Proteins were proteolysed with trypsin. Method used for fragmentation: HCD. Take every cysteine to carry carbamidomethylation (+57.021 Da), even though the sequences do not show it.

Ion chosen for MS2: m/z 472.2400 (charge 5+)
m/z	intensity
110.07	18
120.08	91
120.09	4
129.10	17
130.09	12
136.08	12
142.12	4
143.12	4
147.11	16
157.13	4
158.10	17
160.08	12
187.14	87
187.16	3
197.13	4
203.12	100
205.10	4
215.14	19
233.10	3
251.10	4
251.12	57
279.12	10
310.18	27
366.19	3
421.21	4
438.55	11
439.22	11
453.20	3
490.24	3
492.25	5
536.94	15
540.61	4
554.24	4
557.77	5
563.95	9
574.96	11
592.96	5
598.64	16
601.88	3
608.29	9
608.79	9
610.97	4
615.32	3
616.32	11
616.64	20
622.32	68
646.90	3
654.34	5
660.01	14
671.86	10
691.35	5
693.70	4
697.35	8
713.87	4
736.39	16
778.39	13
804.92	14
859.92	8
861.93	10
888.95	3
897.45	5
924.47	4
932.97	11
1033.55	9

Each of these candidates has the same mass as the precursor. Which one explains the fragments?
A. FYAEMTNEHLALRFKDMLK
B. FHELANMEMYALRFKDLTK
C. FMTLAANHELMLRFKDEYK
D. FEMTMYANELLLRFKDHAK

The answer is C. Ion matches (b and y): 2 for A, 2 for B, 18 for C and 1 for D.

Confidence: 99%
Labelled peaks: immonium H 110.07, immonium F 120.08, y1-H2O 129.10, y1-NH3 130.09, immonium Y 136.08, y1 147.11, TL-CO internal 187.14, TL-H2O internal 197.13, MT-CO internal 205.10, TL internal 215.14, MT internal 233.10, a2 251.12, b2 279.12, y2 310.18, y3-H2O 421.21, y3 439.22, y12³⁺ 536.94, y4 554.24, y13³⁺ 574.96, y14³⁺ 598.64, y9²⁺ 615.32, y15³⁺ 622.32, y16³⁺ 660.01, y10²⁺ 671.86, y17³⁺ 693.70, y11²⁺ 736.39, y12²⁺ 804.92, y13²⁺ 861.93, y14-NH3²⁺ 888.95, y14²⁺ 897.45, y15-NH3²⁺ 924.47, y15²⁺ 932.97